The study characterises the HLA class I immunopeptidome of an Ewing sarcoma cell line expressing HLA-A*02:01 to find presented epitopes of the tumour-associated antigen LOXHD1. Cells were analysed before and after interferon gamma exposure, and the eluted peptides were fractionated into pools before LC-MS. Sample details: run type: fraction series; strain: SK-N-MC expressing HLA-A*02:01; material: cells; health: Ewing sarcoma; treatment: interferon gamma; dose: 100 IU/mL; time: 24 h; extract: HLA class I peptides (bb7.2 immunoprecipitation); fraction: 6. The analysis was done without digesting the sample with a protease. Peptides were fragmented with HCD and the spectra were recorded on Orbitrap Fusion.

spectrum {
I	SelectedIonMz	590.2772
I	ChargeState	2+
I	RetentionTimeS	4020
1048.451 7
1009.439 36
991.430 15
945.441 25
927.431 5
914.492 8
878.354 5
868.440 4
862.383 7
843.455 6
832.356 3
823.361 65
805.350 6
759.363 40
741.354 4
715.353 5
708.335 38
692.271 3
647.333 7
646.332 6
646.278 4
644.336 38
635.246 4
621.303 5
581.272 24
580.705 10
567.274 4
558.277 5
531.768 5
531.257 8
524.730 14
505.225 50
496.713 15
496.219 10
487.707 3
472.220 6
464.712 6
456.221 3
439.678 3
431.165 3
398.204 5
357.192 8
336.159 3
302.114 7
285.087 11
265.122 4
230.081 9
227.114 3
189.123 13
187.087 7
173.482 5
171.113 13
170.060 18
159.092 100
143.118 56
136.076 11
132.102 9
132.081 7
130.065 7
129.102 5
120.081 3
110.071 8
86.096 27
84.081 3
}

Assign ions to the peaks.
y1 = 132.102 | y2 = 189.123 | y5 = 621.303 | y6 = 708.335 | y7 = 823.361 | y8 = 1009.439 | y8^2+ = 505.225 | b2 = 171.113 | b3 = 357.192 | b4 = 472.220 | b6 = 715.353 | b7 = 862.383 | b8 = 991.430 | b8^2+ = 496.219 | b9 = 1048.451 | b9^2+ = 524.730 | y6-64 = 644.336 | y7-64 = 759.363 | y7-18 = 805.350 | y8-64 = 945.441 | y8-17^2+ = 496.713 | b8-64 = 927.431 | b8-17^2+ = 487.707 | a2 = 143.118 | p-64^2+ = 558.277 | p-18^2+ = 581.272 | internal WD = 302.114 | Imm-L/I = 86.096 | Imm-W = 159.092

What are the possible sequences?
  GLWDSRM[Oxidation]EGL 0.99

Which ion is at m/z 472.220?
Peak m/z 472.220 -> b4: the first 4 residues (GLWD), charge 1+.

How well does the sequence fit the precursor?
Theory gives m/z 590.2768; the error is then +0.7 ppm.